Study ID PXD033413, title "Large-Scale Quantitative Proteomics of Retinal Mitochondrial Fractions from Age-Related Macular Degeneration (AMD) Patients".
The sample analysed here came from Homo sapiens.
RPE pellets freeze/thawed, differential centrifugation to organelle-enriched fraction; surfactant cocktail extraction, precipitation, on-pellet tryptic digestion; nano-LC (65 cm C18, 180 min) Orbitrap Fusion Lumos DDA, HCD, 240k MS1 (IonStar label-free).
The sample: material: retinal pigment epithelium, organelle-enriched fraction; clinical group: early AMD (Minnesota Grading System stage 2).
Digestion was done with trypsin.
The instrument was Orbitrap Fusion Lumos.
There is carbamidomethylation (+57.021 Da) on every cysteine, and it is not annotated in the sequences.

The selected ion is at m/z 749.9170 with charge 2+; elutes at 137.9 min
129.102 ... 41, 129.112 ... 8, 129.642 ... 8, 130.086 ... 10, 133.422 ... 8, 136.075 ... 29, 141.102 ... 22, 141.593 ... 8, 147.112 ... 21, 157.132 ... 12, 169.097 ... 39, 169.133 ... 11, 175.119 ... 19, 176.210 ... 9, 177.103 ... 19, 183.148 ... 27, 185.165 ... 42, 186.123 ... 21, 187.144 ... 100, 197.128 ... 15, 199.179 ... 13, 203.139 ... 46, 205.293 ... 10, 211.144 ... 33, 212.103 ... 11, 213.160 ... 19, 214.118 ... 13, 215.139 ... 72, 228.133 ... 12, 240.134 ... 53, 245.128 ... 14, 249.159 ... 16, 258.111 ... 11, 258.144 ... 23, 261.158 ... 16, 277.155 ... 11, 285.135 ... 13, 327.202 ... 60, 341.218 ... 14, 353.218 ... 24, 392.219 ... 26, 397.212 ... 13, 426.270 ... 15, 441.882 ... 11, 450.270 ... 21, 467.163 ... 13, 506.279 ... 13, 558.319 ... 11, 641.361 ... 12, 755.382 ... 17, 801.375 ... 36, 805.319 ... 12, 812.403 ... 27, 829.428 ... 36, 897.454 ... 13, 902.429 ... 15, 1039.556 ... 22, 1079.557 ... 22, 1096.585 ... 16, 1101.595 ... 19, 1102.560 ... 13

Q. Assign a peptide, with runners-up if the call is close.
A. VLNVNTMGPIGVTLA
P(correct): 99%
Alternatives: -

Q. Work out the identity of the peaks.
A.
203.139 → y2
213.160 → b2
327.202 → b3
426.270 → b4
641.361 → b6
829.428 → b8
1039.556 → b10
1096.585 → b11
755.382 → b7-17
812.403 → b8-17
1079.557 → b11-17
185.165 → a2
240.134 → GVT-18 internal
258.144 → GVT internal

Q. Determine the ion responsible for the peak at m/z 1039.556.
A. That peak, m/z 1039.556, is b10: the first 10 residues (VLNVNTMGPI), charge 1+.

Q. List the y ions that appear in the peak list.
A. y2.

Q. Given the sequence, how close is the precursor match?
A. The calculated m/z equals 749.9185; accordingly, the error equals -2.0 ppm.

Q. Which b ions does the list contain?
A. b2, b3, b4, b6, b8, b10 and b11.